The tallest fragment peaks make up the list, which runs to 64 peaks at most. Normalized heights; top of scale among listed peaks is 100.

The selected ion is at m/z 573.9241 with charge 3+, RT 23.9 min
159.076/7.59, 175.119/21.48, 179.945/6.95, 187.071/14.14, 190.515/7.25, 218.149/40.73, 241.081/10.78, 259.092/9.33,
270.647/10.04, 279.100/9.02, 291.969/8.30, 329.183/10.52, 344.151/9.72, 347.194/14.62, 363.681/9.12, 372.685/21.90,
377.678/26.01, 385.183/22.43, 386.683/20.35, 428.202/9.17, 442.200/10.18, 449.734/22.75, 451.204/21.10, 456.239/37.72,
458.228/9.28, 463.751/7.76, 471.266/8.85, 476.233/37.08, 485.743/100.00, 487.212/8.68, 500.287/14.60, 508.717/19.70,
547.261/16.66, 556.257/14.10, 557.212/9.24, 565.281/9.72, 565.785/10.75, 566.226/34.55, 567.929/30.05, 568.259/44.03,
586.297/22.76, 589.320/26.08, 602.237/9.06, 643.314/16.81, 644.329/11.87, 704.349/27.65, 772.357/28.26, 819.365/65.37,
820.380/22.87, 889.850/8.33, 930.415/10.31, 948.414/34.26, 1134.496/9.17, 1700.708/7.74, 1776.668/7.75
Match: RKDADGEEDDIEEAK
Probability: 99%
Modifications: none; Precursor error: -5.2 ppm; Cleavages seen: 10 of 14; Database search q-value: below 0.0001; Precursor neutral mass: 1718.750 Da; Order taken from the database: R1-A4, A14-K15
Labelled peaks: 159.08 -> internal DA-CO; 187.07 -> internal DA; 218.15 -> y2; 241.08 -> internal EE-H2O; 259.09 -> internal EE; 329.18 -> y3-H2O; 347.19 -> y3; 377.68 -> b7-H2O 2+; 386.68 -> b7 2+; 442.20 -> b8-H2O 2+; 451.20 -> b8 2+; 458.23 -> y4-H2O; 471.27 -> b4; 476.23 -> y4; 508.72 -> b9 2+; 566.23 -> b10 2+; 567.93 -> parent-H2O 3+; 568.26 -> parent-NH3 3+; 586.30 -> b5; 589.32 -> y5; 643.31 -> b6; 704.35 -> y6; 772.36 -> b7; 819.37 -> y7; 930.42 -> y8-H2O; 948.41 -> y8; 1134.50 -> y10

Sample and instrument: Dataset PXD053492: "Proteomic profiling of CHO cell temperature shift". The sample originates from Cricetulus griseus. Conditions of this sample: strain: CHO-K1 (monoclonal antibody producing); material: cells; medium: SFM-II; treatment: 37 °C (no shift). Protease: trypsin. The instrument was Orbitrap Eclipse, and the fragmentation method was HCD.